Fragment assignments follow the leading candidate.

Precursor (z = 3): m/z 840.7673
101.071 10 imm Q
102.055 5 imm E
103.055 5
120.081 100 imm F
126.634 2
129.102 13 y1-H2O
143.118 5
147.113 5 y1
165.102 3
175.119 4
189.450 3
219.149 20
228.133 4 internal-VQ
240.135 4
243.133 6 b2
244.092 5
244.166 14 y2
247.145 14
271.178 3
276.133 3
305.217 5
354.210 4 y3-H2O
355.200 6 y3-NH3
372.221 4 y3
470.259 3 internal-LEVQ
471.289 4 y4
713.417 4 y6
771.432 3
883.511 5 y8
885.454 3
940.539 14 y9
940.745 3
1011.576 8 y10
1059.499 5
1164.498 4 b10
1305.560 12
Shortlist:
  IEKEDGSEEFVFVAGGILEVQPK [fairly high]
Mods: none
Elemental formula: C114H178N26O38
Calculated monoisotopic mass: 2519.2795 Da
Backbone bonds with an ion: 10 of 22
Source protein: ATP synthase epsilon chain (atpC, Q0K5M8)
Observed mass: 2519.280 Da

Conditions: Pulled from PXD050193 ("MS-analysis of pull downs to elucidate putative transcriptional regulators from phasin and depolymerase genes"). Biological source: Cupriavidus necator H16. The sample: strain: Re2058/pCB113 (derived from H16); material: promoter pull-down eluate from crude protein extract; medium: mineral salts medium with canola oil and urea; treatment: promoter DNA pull-down. Cleaved with trypsin. Which instrument? Q Exactive HF. Peaks come from MaxQuant's processed lists, in which most multiply charged fragments are given as 1+.